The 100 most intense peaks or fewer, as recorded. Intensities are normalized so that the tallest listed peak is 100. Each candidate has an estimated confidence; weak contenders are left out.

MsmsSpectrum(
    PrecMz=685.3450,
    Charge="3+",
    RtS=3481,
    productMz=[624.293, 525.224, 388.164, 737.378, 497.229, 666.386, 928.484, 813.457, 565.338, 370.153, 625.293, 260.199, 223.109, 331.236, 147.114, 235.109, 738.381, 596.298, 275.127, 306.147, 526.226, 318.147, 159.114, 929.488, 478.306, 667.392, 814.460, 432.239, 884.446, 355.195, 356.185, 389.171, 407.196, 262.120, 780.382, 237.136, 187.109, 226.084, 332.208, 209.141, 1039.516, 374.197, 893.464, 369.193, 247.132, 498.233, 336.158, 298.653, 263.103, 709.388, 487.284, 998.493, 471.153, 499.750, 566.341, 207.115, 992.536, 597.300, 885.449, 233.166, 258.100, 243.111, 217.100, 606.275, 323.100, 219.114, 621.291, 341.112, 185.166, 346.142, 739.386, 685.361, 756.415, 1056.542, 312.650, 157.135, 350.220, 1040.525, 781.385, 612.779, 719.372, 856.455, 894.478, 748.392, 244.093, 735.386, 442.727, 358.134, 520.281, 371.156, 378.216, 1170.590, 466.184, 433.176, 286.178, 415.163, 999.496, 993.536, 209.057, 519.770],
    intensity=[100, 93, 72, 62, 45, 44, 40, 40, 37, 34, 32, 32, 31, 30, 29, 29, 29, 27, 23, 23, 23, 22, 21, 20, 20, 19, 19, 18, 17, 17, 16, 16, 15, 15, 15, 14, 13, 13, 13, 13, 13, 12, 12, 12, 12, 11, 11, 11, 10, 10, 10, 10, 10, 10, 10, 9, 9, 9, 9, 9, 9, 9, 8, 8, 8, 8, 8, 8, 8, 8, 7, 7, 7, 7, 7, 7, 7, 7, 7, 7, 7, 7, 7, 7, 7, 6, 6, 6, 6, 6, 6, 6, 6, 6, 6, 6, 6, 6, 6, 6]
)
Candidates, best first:
  SYHHVLFNQDFTSFALK, probability 99%
Mods: none
Formula: C97H136N24O26
Monoisotopic mass: 2053.0058 Da
Error: +3.6 ppm
Bonds covered: 14 of 16
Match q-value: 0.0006
Protein: Extracellular solute-binding protein, family protein 5, putative (MSMEG_0643, A0QQ65)
Organism: Mycolicibacterium smegmatis
Precursor neutral mass: 2053.013 Da
Stretches of unproven order: S1-H3
Annotation:
y1 147.11
y2 260.20
y3 331.24
y4 478.31
y5 565.34
y6 666.39
y7 813.46
y8 928.48
y9 1056.54
y10 1170.59
b3 388.16
b4 525.22
b5 624.29
b5²⁺ 312.65
b6 737.38
b6²⁺ 369.19
b7 884.45
b7²⁺ 442.73
b8 998.49
b8²⁺ 499.75
b10²⁺ 621.29
y9-NH3 1039.52
y9-H2O²⁺ 519.77
y15-H2O²⁺ 893.46
b3-H2O 370.15
b6-H2O 719.37
b10-NH3²⁺ 612.78
a2 223.11
a4 497.23
a5 596.30
a7 856.46
int(SF-CO) 207.12
int(HV-CO) 209.14
int(SF-H2O) 217.10
int(FA) 219.11
int(SF) 235.11
int(HV) 237.14
int(NQ) 243.11
int(QD) 244.09
int(HH-CO) 247.13
int(FN) 262.12
int(DF) 263.10
int(HH) 275.13
int(SFA) 306.15
int(FTS-H2O) 318.15
int(FTS) 336.16
int(HVL) 350.22
int(HHV) 374.20
int(TSFA) 407.20
int(HHVL) 487.28
b3-H2O isotope 371.16
b3 isotope 389.17
a4 isotope 498.23
b4 isotope 526.23
y5 isotope 566.34
a5 isotope 597.30
b5 isotope 625.29
y6 isotope 667.39
b6 isotope 738.38
b6 2nd isotope 739.39
y7 isotope 814.46
b7 isotope 885.45
y8 isotope 929.49
b8 isotope 999.50
y9-NH3 isotope 1040.53

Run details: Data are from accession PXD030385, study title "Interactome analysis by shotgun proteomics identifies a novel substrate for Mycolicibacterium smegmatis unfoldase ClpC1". Source species: Mycolicibacterium smegmatis MC2 155. Recorded for this sample: strain: MC2155; treatment: anti-FLAG co-immunoprecipitation. The peptides result from digestion with trypsin. Spectra were acquired on Q Exactive.